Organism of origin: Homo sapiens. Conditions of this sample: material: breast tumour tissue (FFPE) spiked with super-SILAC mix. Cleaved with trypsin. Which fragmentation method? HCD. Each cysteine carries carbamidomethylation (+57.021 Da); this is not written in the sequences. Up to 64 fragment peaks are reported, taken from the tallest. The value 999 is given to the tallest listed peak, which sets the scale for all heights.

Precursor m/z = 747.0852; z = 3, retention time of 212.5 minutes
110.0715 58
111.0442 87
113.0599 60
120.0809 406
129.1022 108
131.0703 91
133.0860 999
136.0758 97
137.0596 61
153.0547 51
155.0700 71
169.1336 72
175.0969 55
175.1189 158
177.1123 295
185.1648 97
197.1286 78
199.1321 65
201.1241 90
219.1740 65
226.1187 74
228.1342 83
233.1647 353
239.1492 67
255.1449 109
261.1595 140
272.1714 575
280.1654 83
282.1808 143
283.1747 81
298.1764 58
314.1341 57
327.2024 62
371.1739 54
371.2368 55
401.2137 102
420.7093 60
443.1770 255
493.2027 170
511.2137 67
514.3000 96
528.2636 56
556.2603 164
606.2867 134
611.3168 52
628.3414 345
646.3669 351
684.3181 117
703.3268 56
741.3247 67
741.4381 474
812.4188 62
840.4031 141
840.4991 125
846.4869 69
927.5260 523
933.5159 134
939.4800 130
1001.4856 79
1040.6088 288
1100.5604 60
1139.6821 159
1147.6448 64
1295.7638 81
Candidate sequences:
1. FLPSEQ(deam)IQGVVISVINLEPR	0.90
2. FLPSEQIQ(deam)GVVISVINLEPR	0.05
Chemical formula: C102H167N25O31
Monoisotopic mass: 2238.2260 Da
Explained intensity: 49%
Source protein: Cartilage intermediate layer protein 1 (CILP, O75339)
Position in protein: 764-783
Species: Homo sapiens
Measured neutral mass: 2238.234 Da
Order not shown by the fragments: F1-L2, P3-Q6, I7-Q8, V14-I15
Peaks accounted for, taking the likeliest candidate:
110.0715 58 n/a
111.0442 87 n/a
113.0599 60 n/a
120.0809 406 F immonium
129.1022 108 n/a
131.0703 91 n/a
133.0860 999 n/a
136.0758 97 n/a
137.0596 61 n/a
153.0547 51 n/a
155.0700 71 n/a
169.1336 72 n/a
175.0969 55 n/a
175.1189 158 y1
177.1123 295 n/a
185.1648 97 n/a
197.1286 78 n/a
199.1321 65 n/a
201.1241 90 int. IS
219.1740 65 n/a
226.1187 74 n/a
228.1342 83 int. IN
233.1647 353 a2
239.1492 67 n/a
255.1449 109 y2-NH3
261.1595 140 b2
272.1714 575 y2
280.1654 83 int. LPS-H2O
282.1808 143 n/a
283.1747 81 n/a
298.1764 58 int. LPS
314.1341 57 int. PSE
327.2024 62 int. VIN
371.1739 54 n/a
371.2368 55 n/a
401.2137 102 y3
420.7093 60 n/a
443.1770 255 int. PSEQ(deam)
493.2027 170 n/a
511.2137 67 n/a
514.3000 96 y4
528.2636 56 n/a
556.2603 164 int. PSEQ(deam)I
606.2867 134 n/a
611.3168 52 y5-NH3
628.3414 345 y5
646.3669 351 n/a
684.3181 117 int. PSEQ(deam)IQ
703.3268 56 b6
741.3247 67 n/a
741.4381 474 n/a
812.4188 62 n/a
840.4031 141 n/a
840.4991 125 y7
846.4869 69 n/a
927.5260 523 y8
933.5159 134 n/a
939.4800 130 n/a
1001.4856 79 b9
1040.6088 288 y9
1100.5604 60 b10
1139.6821 159 y10
1147.6448 64 n/a
1295.7638 81 y12